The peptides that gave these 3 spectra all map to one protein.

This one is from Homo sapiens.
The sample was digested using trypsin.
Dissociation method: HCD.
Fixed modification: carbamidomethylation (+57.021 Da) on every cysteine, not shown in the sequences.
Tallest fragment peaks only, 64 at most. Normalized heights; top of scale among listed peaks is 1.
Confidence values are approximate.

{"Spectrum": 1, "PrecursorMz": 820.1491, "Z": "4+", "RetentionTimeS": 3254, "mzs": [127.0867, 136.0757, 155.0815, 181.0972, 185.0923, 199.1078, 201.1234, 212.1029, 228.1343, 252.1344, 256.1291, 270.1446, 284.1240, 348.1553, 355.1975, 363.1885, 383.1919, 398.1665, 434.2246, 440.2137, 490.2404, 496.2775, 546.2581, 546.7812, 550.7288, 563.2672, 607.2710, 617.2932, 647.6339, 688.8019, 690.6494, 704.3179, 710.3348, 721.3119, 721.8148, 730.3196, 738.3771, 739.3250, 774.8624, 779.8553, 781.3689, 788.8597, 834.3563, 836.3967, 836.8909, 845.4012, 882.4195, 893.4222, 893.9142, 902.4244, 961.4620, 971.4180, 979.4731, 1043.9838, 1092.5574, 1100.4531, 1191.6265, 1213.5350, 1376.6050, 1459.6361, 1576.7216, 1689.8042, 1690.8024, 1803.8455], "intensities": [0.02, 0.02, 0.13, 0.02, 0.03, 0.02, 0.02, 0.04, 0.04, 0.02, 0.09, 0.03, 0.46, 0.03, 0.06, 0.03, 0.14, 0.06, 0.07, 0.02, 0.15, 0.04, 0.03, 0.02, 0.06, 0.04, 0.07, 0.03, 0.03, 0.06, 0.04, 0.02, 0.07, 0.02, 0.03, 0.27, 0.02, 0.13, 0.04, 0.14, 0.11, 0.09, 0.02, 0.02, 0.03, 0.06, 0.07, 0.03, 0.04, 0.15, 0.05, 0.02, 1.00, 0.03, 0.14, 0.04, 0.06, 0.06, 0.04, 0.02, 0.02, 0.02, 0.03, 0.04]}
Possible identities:
1. PSSSVMNMHEIYTVLNPGEVLPTAFEASEK: 99%
Explained peaks:
PG-CO internal: 127.0867
imm(Y): 136.0757
PG internal: 155.0815
PT-H2O internal: 181.0972
b(2): 185.0923
PT internal: 199.1078
TV internal: 201.1234
NP internal: 212.1029
LN internal: 228.1343
PTA-H2O internal: 252.1344
PTA internal: 270.1446
PGE internal: 284.1240
AFE internal: 348.1553
y(3): 363.1885
PGEV internal: 383.1919
NPGE internal: 398.1665
y(4): 434.2246
b(5)-H2O: 440.2137
y(9)++: 490.2404
PGEVL internal: 496.2775
PTAFE internal: 546.2581
y(10)++: 546.7812
b(10)++: 550.7288
y(5): 563.2672
b(11)++: 607.2710
PTAFEA internal: 617.2932
b(12)++: 688.8019
y(6): 710.3348
b(13)-H2O++: 730.3196
b(13)++: 739.3250
b(14)-H2O++: 779.8553
y(7): 781.3689
b(14)++: 788.8597
b(8): 834.3563
b(15)-H2O++: 836.3967
b(15)-NH3++: 836.8909
b(15)++: 845.4012
y(8): 882.4195
b(16)-H2O++: 893.4222
b(16)-NH3++: 893.9142
b(16)++: 902.4244
y(9)-H2O: 961.4620
y(9): 979.4731
b(19)++: 1043.9838
y(10): 1092.5574
b(10): 1100.4531
y(11): 1191.6265
b(11): 1213.5350
b(12): 1376.6050
b(13)-H2O: 1459.6361
b(14): 1576.7216
b(15): 1689.8042
b(15) isotope: 1690.8024
b(16): 1803.8455

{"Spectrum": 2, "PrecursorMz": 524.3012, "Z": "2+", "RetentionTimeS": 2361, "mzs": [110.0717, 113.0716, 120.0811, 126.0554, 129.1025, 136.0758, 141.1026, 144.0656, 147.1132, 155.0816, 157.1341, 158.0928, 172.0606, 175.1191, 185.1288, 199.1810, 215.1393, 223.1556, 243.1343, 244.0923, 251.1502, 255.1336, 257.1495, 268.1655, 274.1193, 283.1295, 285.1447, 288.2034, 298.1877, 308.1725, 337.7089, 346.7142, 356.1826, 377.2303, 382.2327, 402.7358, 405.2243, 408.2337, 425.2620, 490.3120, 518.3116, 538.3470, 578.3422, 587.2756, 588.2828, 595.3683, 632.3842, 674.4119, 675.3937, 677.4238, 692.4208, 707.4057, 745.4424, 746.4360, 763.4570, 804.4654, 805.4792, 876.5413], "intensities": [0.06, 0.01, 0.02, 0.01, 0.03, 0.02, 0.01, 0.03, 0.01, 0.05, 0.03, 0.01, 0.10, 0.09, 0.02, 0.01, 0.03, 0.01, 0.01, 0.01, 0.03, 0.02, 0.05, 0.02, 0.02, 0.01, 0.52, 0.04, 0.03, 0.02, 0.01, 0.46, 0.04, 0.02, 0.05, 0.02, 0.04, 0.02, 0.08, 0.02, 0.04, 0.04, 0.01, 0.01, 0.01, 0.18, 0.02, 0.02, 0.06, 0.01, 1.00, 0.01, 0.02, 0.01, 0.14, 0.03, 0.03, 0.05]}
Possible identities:
1. (+42.01)-ELAPGLHLR: 99%
Explained peaks:
imm(H): 110.0717
a(1): 144.0656
PG internal: 155.0816
LA-CO internal: 157.1341
y(1)-NH3: 158.0928
b(1): 172.0606
y(1): 175.1191
LA internal: 185.1288
LH-CO internal: 223.1556
LH internal: 251.1502
a(2): 257.1495
PGL internal: 268.1655
b(2): 285.1447
y(2): 288.2034
y(5)++: 298.1877
GLH internal: 308.1725
y(6)++: 346.7142
b(3): 356.1826
y(7)++: 382.2327
PGLH internal: 405.2243
y(3)-NH3: 408.2337
y(3): 425.2620
PGLHL internal: 518.3116
y(4): 538.3470
y(5)-NH3: 578.3422
y(5): 595.3683
y(6)-NH3: 675.3937
y(6): 692.4208
y(7)-NH3: 746.4360
y(7): 763.4570
y(8): 876.5413

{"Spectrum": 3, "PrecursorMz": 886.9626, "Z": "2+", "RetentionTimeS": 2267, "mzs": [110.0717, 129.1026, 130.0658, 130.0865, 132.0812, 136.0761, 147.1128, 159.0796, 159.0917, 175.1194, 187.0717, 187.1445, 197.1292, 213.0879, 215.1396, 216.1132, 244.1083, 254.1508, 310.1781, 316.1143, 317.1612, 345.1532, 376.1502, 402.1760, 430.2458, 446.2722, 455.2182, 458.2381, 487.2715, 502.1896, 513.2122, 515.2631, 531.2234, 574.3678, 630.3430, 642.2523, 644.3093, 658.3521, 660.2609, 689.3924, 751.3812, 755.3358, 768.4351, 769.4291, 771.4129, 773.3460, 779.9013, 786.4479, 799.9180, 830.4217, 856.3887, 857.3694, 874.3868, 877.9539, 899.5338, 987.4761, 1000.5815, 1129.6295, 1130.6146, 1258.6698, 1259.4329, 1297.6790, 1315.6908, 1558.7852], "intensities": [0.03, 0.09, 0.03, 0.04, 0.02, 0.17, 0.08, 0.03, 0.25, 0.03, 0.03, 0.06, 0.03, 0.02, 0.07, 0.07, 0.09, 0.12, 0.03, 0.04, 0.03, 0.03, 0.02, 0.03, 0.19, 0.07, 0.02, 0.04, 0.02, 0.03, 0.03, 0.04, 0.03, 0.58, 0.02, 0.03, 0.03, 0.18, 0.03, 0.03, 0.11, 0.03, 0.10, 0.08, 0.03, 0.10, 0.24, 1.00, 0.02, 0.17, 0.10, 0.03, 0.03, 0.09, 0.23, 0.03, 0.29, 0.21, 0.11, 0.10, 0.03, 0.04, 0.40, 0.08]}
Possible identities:
1. ITGWGEETLPDGRTLK: 99%
Explained peaks:
y(1)-H2O: 129.1026
y(1)-NH3: 130.0865
y(1): 147.1128
imm(W): 159.0917
GE internal: 187.0717
a(2): 187.1445
b(2)-H2O: 197.1292
PD internal: 213.0879
b(2): 215.1396
GW-CO internal: 216.1132
GW internal: 244.1083
b(3)-H2O: 254.1508
GEE internal: 316.1143
TGW internal: 345.1532
TGWG internal: 402.1760
a(4): 430.2458
b(4): 458.2381
b(5): 515.2631
y(5): 574.3678
b(6): 644.3093
y(12)++: 658.3521
y(6): 689.3924
y(13)++: 751.3812
b(7)-H2O: 755.3358
y(7)-H2O: 768.4351
y(7)-NH3: 769.4291
b(7): 773.3460
y(14)++: 779.9013
y(7): 786.4479
y(15)++: 830.4217
b(8)-H2O: 856.3887
b(8): 874.3868
precursor-H2O++: 877.9539
y(8): 899.5338
b(9): 987.4761
y(9): 1000.5815
y(10): 1129.6295
y(11): 1258.6698
y(12)-H2O: 1297.6790
y(12): 1315.6908
y(14): 1558.7852

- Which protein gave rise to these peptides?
  Tubulointerstitial nephritis antigen-like (TINAGL1, Q9GZM7).

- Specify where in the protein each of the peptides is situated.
  ELAPGLHLR (30-38), PSSSVMNMHEIYTVLNPGEVLPTAFEASEK (183-212), ITGWGEETLPDGRTLK (404-419).

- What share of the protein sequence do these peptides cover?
  Coverage by residue: 55 of 467 (12%).